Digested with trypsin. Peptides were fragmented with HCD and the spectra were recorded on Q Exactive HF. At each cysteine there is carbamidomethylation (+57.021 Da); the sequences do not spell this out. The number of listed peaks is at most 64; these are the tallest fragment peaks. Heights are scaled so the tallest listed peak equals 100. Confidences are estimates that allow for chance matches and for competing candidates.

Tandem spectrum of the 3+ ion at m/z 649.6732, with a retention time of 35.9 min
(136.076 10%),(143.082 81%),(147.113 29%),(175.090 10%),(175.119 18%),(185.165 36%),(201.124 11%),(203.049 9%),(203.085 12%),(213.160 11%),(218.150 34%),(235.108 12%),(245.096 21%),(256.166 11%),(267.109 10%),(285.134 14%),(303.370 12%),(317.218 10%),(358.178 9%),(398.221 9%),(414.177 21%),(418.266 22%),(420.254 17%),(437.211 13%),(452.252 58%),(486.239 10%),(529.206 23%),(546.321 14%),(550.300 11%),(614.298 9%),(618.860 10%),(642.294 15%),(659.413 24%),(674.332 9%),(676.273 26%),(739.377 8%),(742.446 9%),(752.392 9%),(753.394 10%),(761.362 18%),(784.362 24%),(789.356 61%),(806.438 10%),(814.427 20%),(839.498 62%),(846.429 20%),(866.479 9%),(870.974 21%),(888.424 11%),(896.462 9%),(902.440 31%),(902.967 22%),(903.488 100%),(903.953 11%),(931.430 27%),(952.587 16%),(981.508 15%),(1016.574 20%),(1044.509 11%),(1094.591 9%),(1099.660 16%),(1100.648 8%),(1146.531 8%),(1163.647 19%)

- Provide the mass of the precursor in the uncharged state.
  M = (m/z − 1.00728) × 3 = 1945.998 Da.

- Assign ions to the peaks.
  147.113 = y1 +K, 218.150 = y2 +A, 317.218 = y3 +V, 418.266 = y4 +T, 546.321 = y5 +Q, 659.413 = y6 +L, 806.438 = y7 +M[Oxidation], 903.488 = y8 +P, 452.252 = y8^2, 1016.574 = y9 +L, 1163.647 = y10 +F, 846.429 = y14^2, 902.967 = y15^2 +L, 143.082 = b1 +[Carbamyl]-V, 256.166 = b2 +L, 784.362 = b6, 931.430 = b7 +F, 1044.509 = b8 +L, 201.124 = y2-17, 742.446 = y7-64, 839.498 = y8-64, 420.254 = y8-64^2, 952.587 = y9-64, 814.427 = y14-64^2, 870.974 = y15-64^2, 245.096 = int. PM[Oxidation], 267.109 = int. EH, 285.134 = int. HF, 358.178 = int. LPM[Oxidation], 398.221 = int. HFL, 414.177 = int. FEH, 486.239 = int. PM[Oxidation]LQ, 529.206 = int. DFEH

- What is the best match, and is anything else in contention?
  [Carbamyl]-VLDFEHFLPM[Oxidation]LQTVAK (85%)

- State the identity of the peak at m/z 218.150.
  m/z 218.150 represents y2, namely the last 2 residues (AK), charge 1+.

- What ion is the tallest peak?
  The signal at m/z 903.488 corresponds to y8, namely the last 8 residues (PMLQTVAK), charge 1+.